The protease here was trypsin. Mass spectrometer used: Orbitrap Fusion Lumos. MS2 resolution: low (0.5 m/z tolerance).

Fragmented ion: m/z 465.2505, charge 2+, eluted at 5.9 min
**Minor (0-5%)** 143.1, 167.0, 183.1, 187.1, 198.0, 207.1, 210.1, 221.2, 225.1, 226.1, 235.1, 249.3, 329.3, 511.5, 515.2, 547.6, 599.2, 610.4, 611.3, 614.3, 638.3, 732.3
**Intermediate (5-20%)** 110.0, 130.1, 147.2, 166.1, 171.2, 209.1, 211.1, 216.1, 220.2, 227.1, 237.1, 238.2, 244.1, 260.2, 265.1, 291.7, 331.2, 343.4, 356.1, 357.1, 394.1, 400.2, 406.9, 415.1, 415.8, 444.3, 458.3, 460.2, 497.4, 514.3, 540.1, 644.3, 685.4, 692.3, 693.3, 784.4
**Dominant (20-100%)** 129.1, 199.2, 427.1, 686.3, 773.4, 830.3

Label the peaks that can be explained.
147.2 y1, 357.1 y3, 129.1 b2, 460.2 b5, 784.4 y7-NH3, 216.1 a3, 244.1 b3 or y2, 686.3 y6 or b7

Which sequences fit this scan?
1) GADTDLLPK	0.98

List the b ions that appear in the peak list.
b2 and b5.

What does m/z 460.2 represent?
The peak at m/z 460.2 is the ion b5, which here means the first 5 residues (GADTD), charge 1+.

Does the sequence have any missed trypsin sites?
Zero.